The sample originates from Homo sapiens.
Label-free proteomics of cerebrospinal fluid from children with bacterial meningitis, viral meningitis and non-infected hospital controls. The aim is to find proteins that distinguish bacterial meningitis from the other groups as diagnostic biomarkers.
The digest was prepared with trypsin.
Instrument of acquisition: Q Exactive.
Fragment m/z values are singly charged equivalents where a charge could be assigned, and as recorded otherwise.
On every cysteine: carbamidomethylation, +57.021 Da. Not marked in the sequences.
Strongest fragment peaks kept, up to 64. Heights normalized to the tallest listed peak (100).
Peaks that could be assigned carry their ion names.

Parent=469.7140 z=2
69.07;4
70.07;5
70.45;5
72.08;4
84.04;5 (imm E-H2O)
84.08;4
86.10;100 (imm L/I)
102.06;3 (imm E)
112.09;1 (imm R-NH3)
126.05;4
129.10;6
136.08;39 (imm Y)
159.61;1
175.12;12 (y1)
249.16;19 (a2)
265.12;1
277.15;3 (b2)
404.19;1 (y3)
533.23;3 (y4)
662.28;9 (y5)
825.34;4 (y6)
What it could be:
1) IYEENDR	99%
Mods: none | Calculated mass: 937.4141 Da | Precursor error: -0.7 ppm | Matched intensity: 85% | Bonds covered: 5 of 6 | Source protein: Secretogranin-3 (SCG3, Q8WXD2) | Protein positions: 159-165 | Taxon: Homo sapiens | Order not fixed by the main ion series: N5-D6